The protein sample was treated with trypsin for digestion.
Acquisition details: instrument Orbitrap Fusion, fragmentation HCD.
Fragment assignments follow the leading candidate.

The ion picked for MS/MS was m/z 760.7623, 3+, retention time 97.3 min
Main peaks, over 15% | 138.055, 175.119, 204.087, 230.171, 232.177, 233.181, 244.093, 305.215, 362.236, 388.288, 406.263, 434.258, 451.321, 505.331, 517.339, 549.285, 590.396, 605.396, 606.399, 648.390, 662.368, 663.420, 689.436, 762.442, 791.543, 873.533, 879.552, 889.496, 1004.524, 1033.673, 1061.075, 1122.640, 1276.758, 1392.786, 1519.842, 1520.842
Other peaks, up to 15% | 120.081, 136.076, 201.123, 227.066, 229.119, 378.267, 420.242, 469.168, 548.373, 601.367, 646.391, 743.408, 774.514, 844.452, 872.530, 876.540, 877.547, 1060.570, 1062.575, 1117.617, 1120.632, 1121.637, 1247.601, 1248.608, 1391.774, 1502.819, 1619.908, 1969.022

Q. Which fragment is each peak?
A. {"y1 +K(tmtpro)": 451.321, "y4 +AIR": 791.543, "y6 +LE": 1033.673, "y6(2+)": 517.339, "y8 +QD": 1276.758, "y9 +D": 1391.774, "y10 +Q": 1519.842, "b1 +(tmtpro)-E": 434.258, "b2 +D": 549.285, "b3 +L": 662.368, "b5 +VQ": 889.496, "b6 +D": 1004.524, "b8 +QD": 1247.601, "y2-NH3": 590.396, "y4-NH3": 774.514, "y10-NH3": 1502.819, "a1": 406.263, "cleaved tag": 305.215, "b8 13C": 1248.608, "y9 13C": 1392.786, "y10 13C": 1520.842}

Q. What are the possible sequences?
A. (tmtpro)-EDLVQDQDLEAIRK(tmtpro) (99%)

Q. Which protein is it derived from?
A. Zyg-11 related, cell cycle regulator (Zer1, A0ABK0LLN4), residues 196 to 209.

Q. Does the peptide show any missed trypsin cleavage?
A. The count is 1, after R13.

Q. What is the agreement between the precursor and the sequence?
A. Theoretical m/z 760.7612; mass error +1.4 ppm.

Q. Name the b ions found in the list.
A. b1, b2, b3, b5, b6 and b8.